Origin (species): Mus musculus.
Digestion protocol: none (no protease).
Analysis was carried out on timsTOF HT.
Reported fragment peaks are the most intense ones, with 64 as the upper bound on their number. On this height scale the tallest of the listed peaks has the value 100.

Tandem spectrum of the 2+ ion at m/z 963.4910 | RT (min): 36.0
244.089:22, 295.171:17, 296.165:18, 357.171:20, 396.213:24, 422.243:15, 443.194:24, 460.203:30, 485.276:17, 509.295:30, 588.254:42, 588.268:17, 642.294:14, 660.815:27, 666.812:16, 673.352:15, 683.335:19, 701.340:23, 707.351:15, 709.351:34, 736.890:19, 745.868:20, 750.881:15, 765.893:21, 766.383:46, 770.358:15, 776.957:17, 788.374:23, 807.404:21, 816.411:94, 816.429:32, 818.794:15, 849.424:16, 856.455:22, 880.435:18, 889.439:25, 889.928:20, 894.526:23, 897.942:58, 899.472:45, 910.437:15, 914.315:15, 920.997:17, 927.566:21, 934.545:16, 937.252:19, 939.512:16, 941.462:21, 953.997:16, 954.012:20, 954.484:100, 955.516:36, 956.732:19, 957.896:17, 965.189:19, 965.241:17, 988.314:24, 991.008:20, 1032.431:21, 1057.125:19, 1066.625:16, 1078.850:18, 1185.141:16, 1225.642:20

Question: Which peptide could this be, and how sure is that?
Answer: ESKDQLSEDASKVITYL
How sure: very strong

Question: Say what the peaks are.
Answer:
* 295.171 = y2
* 396.213 = y3
* 460.203 = b4
* 509.295 = y4
* 588.268 = b5
* 673.352 = a6
* 683.335 = b6-H2O
* 701.340 = b6
* 709.351 = b13++
* 765.893 = b14++
* 770.358 = b7-H2O
* 788.374 = b7
* 807.404 = b15-H2O++
* 816.411 = b15++
* 889.439 = b16-NH3++
* 894.526 = y8
* 897.942 = b16++
* 954.484 = precursor-H2O++
* 1032.431 = b9
* 1225.642 = y11

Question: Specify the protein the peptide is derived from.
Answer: Secretogranin-2 (Scg2, Q03517), residues 300 to 316.

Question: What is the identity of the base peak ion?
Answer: It is precursor-H2O++ at m/z 954.484: the whole peptide after loss of water.